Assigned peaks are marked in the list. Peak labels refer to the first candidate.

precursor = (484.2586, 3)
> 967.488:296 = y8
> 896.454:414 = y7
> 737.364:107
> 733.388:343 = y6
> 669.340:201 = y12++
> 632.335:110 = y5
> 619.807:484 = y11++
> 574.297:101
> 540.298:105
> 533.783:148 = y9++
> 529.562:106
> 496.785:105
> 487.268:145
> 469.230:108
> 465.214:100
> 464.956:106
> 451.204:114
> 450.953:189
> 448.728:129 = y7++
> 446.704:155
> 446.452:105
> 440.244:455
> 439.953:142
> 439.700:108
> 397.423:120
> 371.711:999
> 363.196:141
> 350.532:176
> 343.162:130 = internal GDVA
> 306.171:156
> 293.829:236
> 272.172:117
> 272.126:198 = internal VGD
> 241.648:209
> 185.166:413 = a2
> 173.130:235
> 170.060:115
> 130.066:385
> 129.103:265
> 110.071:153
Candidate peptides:
1. IVGDVAYTEAKER, very strong, 99%
Formula: C63H103N17O22 | Mass error: +5.2 ppm | Share of listed intensity explained: 34% | Cleavages seen: 7 of 12 | Observed mass: 1449.754 Da | Order not fixed by the main ion series: G3-D4, E9-R13

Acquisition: Enzymatic digestion was performed using trypsin. Instrument: Orbitrap Fusion Lumos, HCD.